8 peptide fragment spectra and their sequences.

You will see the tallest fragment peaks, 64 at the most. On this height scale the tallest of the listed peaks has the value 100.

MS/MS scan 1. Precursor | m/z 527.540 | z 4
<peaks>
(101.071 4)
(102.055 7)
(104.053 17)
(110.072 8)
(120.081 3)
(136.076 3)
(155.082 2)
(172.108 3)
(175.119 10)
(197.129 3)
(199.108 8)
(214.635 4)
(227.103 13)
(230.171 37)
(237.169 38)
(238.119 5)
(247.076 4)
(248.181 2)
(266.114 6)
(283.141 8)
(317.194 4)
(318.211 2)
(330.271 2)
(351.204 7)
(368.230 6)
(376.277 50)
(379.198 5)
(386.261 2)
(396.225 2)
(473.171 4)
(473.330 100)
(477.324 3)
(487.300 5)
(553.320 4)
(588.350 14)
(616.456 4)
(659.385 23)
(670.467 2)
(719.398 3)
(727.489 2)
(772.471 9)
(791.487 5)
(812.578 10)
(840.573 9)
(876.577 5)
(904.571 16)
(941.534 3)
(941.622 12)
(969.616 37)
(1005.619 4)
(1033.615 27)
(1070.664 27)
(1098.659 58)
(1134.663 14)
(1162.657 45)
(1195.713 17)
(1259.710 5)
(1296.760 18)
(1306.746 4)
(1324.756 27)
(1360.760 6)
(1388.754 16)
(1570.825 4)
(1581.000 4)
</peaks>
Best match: (tmt)-M(ox)K(tmt)GLEEPEMDPK(tmt) (confidence 99%)
Calculated mass: 2106.1309 Da
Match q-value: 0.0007
Protein: Heterogeneous nuclear ribonucleoprotein U-like protein 2 (HNRNPUL2, Q1KMD3)
Labelled peaks: y2 at 473.33 | b6-CH4SO at 1098.66 | y1 at 376.28 | b6 at 1162.66 | y2^2 at 237.17 | b5-CH4SO at 969.62 | whole tag at 230.17 | b8-CH4SO at 1324.76 | b5 at 1033.62 | b7-CH4SO at 1195.71 | imm(M) at 104.05 | b8 at 1388.75 | b4 at 904.57 | a6 at 1134.66 | int EP at 227.10 | b4-CH4SO at 840.57 | int EP-CO at 199.11 | imm(E) at 102.06 | a8 at 1360.76 | b3 at 791.49 | b7 at 1259.71 | a4 at 876.58 | b10-CH4SO at 1570.83 | int MD at 247.08 | int PEMD at 473.17 | a5 at 1005.62 | y4 at 719.40 | b3-CH4SO at 727.49 | b2-CH4SO at 670.47

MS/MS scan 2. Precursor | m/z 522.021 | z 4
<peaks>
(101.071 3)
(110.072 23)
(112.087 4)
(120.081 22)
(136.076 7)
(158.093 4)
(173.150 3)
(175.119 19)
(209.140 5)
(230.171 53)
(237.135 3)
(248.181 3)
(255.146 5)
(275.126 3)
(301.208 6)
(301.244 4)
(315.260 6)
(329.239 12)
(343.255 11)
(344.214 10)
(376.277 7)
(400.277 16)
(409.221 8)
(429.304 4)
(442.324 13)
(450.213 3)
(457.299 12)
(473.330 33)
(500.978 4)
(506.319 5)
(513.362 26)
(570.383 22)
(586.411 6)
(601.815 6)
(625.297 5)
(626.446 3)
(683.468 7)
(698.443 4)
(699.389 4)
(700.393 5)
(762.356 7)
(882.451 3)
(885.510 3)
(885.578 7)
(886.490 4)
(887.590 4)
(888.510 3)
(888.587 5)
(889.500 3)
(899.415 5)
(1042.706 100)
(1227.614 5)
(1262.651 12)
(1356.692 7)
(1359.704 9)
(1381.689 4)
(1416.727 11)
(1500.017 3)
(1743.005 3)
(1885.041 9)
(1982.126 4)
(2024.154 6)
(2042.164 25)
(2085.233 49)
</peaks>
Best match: (tmt)-VIAGQFFGHHHTDSFR (confidence 99%)
Calculated mass: 2084.0543 Da
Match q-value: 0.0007
Protein: Acid sphingomyelinase-like phosphodiesterase 3b (SMPDL3B, Q92485)
Labelled peaks: whole tag at 230.17 | b3 at 513.36 | imm(H) at 110.07 | b4 at 570.38 | imm(F) at 120.08 | y1 at 175.12 | b2 at 442.32 | b1 at 329.24 | y3 at 409.22 | y6 at 762.36 | y7 at 899.42 | y5 at 625.30 | a1 at 301.24 | y1-NH3 at 158.09 | b5 at 698.44 | imm(R-NH3) at 112.09 | b14^2 at 882.45 | y7^2 at 450.21 | imm(Q) at 101.07

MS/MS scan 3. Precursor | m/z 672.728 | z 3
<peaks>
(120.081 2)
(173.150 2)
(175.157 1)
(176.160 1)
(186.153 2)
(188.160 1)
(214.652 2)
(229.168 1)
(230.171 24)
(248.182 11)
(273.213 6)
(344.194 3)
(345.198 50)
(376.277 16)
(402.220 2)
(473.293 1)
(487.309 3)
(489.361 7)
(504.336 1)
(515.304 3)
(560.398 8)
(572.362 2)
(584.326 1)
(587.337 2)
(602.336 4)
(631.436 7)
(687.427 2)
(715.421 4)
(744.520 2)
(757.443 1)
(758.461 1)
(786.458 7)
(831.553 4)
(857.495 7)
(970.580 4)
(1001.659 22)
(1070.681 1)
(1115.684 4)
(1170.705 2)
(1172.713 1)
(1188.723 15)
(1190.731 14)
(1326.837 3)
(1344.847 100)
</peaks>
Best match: (tmt)-SAAQVALC(cam)IQQLQK(tmt) (confidence 90%)
Calculated mass: 2015.1603 Da
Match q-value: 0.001
Protein: Bromodomain adjacent to zinc finger domain protein 2B (BAZ2B, Q9UIF8)
Labelled peaks: whole tag at 230.17 | y1 at 376.28 | y10^2 at 715.42 | y2-NH3 at 487.31 | b4 at 587.34 | b6 at 757.44 | y2 at 504.34

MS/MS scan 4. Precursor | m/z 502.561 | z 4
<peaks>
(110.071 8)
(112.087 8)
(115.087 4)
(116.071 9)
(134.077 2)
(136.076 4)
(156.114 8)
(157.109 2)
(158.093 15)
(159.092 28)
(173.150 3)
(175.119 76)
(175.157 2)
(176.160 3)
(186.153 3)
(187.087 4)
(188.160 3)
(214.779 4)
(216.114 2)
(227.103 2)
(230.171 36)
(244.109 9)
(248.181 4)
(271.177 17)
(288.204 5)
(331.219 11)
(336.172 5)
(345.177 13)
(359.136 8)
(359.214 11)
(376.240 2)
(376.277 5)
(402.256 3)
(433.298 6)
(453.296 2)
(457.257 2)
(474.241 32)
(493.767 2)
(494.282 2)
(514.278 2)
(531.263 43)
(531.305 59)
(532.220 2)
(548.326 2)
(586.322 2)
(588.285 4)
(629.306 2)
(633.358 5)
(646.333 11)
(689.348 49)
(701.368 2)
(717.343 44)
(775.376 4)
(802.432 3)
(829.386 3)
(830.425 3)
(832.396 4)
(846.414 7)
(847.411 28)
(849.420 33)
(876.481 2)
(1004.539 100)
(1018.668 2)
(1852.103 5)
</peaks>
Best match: (tmt)-TYRPELIK(tmt)DGK(tmt) (confidence 90%)
Calculated mass: 2006.2133 Da
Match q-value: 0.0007
Protein: D-aminoacyl-tRNA deacylase 1 (DTD1, Q8TEA8)
Labelled peaks: whole tag at 230.17 | b1 at 331.22 | imm(R-NH3) at 112.09 | y2 at 433.30 | y1 at 376.28 | b3-NH3 at 633.36 | imm(Y) at 136.08 | y3 at 548.33 | y5 at 1018.67 | y4^2 at 453.30 | b5 at 876.48 | b2 at 494.28

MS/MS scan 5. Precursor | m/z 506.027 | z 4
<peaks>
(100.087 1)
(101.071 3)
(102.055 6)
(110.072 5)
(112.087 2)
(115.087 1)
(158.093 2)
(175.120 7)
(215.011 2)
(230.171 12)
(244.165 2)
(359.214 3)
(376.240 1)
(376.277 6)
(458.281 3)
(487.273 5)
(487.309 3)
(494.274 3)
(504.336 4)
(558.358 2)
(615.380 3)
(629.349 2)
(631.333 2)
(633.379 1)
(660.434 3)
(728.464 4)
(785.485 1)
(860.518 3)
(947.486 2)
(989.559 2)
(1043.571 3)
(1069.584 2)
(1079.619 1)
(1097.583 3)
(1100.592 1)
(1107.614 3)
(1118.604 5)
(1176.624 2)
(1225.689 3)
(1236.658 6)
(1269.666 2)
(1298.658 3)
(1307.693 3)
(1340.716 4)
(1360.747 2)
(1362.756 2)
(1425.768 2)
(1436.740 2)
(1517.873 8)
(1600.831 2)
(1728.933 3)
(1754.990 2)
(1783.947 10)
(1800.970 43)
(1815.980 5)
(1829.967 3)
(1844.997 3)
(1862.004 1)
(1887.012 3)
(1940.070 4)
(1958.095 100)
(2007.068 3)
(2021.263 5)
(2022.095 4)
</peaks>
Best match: (tmt)-EQLM(ox)REEAEQK(tmt)R (confidence 90%)
Calculated mass: 2020.0777 Da
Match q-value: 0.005
Protein: Caprin-1 (CAPRIN1, Q14444)
Labelled peaks: whole tag at 230.17 | y1 at 175.12 | imm(E) at 102.06 | y7 at 1118.60 | b2 at 487.27 | b11-NH3 at 1829.97 | y3 at 660.43 | y5 at 860.52 | imm(Q) at 101.07 | b7-CH4SO at 1097.58 | b1 at 359.21 | imm(R-NH3) at 112.09 | y8-NH3^2 at 629.35 | y6 at 989.56 | y1-NH3 at 158.09 | y7-H2O at 1100.59

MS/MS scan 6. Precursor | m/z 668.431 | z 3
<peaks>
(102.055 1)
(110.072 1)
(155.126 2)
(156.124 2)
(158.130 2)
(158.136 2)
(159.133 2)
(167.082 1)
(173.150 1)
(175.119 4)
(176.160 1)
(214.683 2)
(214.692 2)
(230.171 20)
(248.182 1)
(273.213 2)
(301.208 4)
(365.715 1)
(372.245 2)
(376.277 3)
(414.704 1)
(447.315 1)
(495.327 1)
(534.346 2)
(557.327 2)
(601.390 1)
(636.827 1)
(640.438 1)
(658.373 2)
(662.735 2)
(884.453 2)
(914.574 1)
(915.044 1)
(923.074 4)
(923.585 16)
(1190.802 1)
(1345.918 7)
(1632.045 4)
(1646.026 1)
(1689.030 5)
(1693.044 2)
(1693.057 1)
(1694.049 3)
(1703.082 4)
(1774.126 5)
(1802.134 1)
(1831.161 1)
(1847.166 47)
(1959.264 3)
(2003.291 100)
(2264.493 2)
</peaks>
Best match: (tmt)-AAGGATPK(tmt)K(tmt)SAK(tmt) (confidence 90%)
Calculated mass: 2002.2710 Da
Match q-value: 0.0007
Protein: Histone H1.2 (H1-2, P16403)
Labelled peaks: precursor at 2003.29 | whole tag at 230.17 | y6 at 1345.92 | y11 at 1703.08 | b1 at 301.21 | y10 at 1632.05 | y1 at 376.28 | b6 at 658.37 | b2 at 372.25 | a1 at 273.21 | b5 at 557.33 | y3 at 534.35 | y2 at 447.32

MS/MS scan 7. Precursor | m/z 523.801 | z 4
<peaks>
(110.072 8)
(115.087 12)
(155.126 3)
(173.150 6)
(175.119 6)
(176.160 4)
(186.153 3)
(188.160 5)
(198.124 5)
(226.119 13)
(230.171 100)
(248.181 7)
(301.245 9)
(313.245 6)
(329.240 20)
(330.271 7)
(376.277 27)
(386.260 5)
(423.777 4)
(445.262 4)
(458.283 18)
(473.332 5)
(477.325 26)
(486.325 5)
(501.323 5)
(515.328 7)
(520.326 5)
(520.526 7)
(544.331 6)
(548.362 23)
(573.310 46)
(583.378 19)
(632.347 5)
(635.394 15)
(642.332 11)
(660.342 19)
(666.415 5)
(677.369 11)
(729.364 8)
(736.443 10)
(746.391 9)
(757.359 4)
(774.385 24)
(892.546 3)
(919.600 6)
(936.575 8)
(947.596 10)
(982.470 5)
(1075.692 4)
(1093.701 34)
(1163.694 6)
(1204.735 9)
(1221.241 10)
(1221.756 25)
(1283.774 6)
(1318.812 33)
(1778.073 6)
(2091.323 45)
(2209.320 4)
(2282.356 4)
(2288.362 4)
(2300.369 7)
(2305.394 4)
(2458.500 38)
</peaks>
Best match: (tmt)-VEDSNPQK(tmt)TSATK(tmt) (confidence 99%)
Calculated mass: 2091.1780 Da
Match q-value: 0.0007
Protein: Thymocyte nuclear protein 1 (THYN1, Q9P016)
Labelled peaks: whole tag at 230.17 | b3 at 573.31 | y6 at 1093.70 | y8 at 1318.81 | y1 at 376.28 | y2 at 477.33 | y7 at 1221.76 | b5 at 774.39 | y3 at 548.36 | b1 at 329.24 | int PQK(tmt) at 583.38 | b4 at 660.34 | b2 at 458.28 | y4 at 635.39 | int PQ at 226.12 | b4-H2O at 642.33 | y5 at 736.44 | y7-NH3 at 1204.74 | a1 at 301.25 | a5 at 746.39 | a4 at 632.35 | int QK(tmt) at 486.33 | int PQ-CO at 198.12 | b7-NH3 at 982.47 | y6-H2O at 1075.69 | b5-NH3 at 757.36

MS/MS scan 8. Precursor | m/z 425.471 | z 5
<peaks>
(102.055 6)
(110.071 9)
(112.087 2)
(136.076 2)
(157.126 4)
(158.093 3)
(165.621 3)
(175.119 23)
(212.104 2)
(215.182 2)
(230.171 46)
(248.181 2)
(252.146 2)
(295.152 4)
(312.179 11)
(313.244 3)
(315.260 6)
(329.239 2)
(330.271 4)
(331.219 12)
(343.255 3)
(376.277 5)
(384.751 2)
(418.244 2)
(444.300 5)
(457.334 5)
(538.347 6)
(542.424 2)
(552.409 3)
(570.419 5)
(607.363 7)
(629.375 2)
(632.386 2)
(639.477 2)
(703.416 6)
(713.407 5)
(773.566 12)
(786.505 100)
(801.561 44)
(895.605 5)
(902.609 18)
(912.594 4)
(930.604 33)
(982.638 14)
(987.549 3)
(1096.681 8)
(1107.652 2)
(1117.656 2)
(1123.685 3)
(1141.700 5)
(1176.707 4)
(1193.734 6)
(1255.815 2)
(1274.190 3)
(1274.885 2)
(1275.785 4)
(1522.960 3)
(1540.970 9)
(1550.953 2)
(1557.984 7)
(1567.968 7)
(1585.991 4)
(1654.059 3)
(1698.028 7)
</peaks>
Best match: (tmt)-TLK(tmt)EPNSK(tmt)LIHR (confidence 99%)
Calculated mass: 2122.3195 Da
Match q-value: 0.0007
Protein: Band 4.1-like protein 1 (EPB41L1, Q9H4G0)
Labelled peaks: whole tag at 230.17 | b3 at 801.56 | b4 at 930.60 | y1 at 175.12 | a4 at 902.61 | y6 at 982.64 | b1 at 331.22 | a3 at 773.57 | y2 at 312.18 | imm(H) at 110.07 | y7 at 1096.68 | b8-H2O at 1567.97 | y4 at 538.35 | y8 at 1193.73 | imm(E) at 102.06 | b2 at 444.30 | b6 at 1141.70 | y5 at 895.61 | y8-NH3 at 1176.71 | b8 at 1585.99 | b4-H2O at 912.59 | y2-NH3 at 295.15 | y1-NH3 at 158.09 | b6-H2O at 1123.69 | imm(R-NH3) at 112.09 | int PN at 212.10

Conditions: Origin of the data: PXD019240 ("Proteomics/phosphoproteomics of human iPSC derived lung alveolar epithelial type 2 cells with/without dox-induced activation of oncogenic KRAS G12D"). Derived from Homo sapiens. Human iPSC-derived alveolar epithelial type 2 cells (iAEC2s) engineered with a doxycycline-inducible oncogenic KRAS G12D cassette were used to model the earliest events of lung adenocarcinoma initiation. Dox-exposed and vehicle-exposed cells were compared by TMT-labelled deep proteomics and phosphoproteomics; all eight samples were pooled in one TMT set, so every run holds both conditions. Proteins were proteolysed with trypsin. Data were collected on Q Exactive HF-X. The peak lists were processed by MaxQuant, which moves fragments of known charge to their 1+ m/z.